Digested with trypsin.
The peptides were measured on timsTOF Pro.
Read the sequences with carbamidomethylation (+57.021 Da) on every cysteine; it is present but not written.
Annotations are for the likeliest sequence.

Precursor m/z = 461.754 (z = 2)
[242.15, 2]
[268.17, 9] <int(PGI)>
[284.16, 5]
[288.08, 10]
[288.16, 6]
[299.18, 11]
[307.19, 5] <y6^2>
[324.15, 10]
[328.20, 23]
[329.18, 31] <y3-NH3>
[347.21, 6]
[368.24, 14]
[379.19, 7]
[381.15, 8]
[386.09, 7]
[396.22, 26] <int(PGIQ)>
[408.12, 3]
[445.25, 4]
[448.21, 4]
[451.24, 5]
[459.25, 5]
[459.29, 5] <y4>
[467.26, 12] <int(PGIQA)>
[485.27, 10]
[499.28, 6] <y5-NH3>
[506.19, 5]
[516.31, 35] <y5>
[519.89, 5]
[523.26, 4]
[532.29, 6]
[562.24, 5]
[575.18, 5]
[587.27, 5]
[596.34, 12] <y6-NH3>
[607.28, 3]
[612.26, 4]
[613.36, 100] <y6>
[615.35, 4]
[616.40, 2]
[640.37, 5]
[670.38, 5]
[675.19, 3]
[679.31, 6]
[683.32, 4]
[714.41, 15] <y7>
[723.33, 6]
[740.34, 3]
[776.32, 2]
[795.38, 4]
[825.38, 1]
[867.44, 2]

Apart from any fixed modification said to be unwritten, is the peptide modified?
Yes, report cyclisation to pyroglutamate on the N-terminus.

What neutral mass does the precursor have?
921.493 Da. Working: subtract the proton mass 1.00728 from the m/z, then multiply by 2.

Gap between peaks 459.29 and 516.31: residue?
The separation is 57.02, consistent with glycine (G) at residue mass 57.02.

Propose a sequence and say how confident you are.
[Gln->pyro-Glu]-QPTPGIQAK
Posterior probability: 0.98
Competing matches: -

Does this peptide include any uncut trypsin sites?
It has none.

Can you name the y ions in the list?
y4, y5, y6 and y7.

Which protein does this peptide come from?
Uncharacterized oxidoreductase YghA (yghA, P0AG85), residues 21 to 29.